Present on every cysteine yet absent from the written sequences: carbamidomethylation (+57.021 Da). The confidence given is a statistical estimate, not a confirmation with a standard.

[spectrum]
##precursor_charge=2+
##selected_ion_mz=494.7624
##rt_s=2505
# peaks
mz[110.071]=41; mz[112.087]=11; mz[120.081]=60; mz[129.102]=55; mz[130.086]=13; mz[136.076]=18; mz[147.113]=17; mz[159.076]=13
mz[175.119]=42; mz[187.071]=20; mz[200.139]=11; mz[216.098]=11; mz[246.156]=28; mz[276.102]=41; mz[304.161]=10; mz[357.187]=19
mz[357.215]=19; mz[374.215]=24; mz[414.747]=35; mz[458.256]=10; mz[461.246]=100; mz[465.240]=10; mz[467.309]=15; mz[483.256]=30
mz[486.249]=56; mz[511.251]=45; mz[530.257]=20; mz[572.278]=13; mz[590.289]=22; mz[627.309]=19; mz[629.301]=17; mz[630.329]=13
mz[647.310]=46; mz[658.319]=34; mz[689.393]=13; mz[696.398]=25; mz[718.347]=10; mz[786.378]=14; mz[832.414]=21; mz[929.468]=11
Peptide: RGIMVRPC 55%
Observed mass: 987.510 Da
Peak labels: 486.249 (precursor-NH3^2); 276.102 (y2); 696.398 (b6-NH3); 832.414 (y7); 357.215 (b6^2); 112.087 (imm R-NH3); 458.256 (b4)

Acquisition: Taxon: Dehalobacter restrictus. The protease used was trypsin. The instrument was Orbitrap Exploris 480, and the fragmentation method was HCD.